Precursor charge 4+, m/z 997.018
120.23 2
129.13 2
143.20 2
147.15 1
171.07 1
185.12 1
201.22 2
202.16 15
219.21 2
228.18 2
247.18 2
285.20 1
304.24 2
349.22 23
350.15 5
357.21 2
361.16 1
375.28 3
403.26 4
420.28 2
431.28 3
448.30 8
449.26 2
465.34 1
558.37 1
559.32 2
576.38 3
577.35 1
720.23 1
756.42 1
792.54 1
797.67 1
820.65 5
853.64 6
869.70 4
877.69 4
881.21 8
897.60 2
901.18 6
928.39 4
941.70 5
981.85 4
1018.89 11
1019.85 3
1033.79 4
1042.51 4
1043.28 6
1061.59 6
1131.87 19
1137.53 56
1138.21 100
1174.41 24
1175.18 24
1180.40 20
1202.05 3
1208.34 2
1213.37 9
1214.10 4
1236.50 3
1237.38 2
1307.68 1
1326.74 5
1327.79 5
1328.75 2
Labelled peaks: 1326.74 [y11+] | 897.60 [y15++] | 981.85 [y17++ +PA] | 1236.50 [y22++] | 1018.89 [y27+++] | 1137.53 [y30+++ +PMQ] | 1180.40 [y31+++ +Q] | 1213.37 [y32+++ +V] | 202.16 [b2+ +SN] | 349.22 [b3+ +F] | 448.30 [b4+ +V] | 576.38 [b5+ +Q] | 129.13 [y1-H2O+] | 431.28 [b4-NH3+] | 420.28 [a4+] | 1174.41 [y31-H2O+++ or y31-NH3+++] | 120.23 [F immonium] | 350.15 [b3+ iso1] | 449.26 [b4+ iso1] | 577.35 [b5+ iso1] | 1327.79 [y11+ iso1]
Best hit: SNFVQPMQGEVIR(+28.03)PPLTTPAHTTQPTPFKFNSNFK
Probability: 0.25
Alternative assignments: none in contention

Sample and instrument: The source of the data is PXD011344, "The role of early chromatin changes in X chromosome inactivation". The material is from Mus musculus. Sample conditions: strain: TX1072 female embryonic stem cell line or derived clone; material: embryonic stem cell nuclear extract; extract: anti-FLAG immunoprecipitation, on-bead digest. enzyme=trypsin. Spectra were recorded on Orbitrap Fusion using HCD fragmentation. Low-resolution MS/MS; allow 0.5 m/z on fragment masses.